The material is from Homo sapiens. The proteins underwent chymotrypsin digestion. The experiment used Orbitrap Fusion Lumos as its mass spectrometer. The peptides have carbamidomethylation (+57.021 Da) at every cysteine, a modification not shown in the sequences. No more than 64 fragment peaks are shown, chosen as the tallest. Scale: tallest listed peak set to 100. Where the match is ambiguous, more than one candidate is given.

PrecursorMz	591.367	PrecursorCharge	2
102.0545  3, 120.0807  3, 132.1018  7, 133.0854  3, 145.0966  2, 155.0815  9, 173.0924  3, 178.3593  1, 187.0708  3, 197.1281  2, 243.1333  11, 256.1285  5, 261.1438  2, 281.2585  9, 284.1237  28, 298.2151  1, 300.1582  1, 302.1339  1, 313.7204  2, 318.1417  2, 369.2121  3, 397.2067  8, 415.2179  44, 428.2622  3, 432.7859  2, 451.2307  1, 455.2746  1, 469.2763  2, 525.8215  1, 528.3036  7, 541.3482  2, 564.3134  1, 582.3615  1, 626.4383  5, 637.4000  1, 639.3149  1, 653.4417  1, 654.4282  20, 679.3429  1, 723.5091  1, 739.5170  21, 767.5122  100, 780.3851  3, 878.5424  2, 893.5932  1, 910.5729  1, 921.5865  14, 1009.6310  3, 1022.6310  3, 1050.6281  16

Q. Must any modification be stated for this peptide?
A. No reportable modification.

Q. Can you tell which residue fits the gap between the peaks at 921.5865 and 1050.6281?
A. That is a gap of 129.0416, so it matches glutamate (E) (residue mass 129.0426).

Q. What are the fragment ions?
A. 132.10 y1, 261.14 y2, 415.22 y4, 528.30 y5, 910.57 y8, 1009.63 y9, 173.09 b2, 428.26 b4, 541.35 b5, 654.43 b6, 767.51 b7, 432.79 b8++, 921.59 b9, 1050.63 b10, 525.82 b10++, 243.13 y2-H2O, 300.16 y3-H2O, 397.21 y4-H2O, 155.08 b2-H2O, 637.40 b6-NH3, 145.10 a2, 626.44 a6, 739.52 a7, 893.59 a9, 1022.63 a10, 582.36 parent-H2O++, 187.07 int GE, 284.12 int PGE, 102.05 imm. E

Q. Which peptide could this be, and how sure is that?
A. TAVRLLLPGEL, confident

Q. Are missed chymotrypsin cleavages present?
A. 2; cleavage was missed after L5 and L6.

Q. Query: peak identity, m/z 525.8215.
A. The identity of the m/z 525.8215 peak is b10++: the first 10 residues (TAVRLLLPGE), charge 2+.

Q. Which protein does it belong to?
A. Histone H2B type 3-B (H2BC26, Q8N257), residues 97 to 107 (shared; other genes: 15).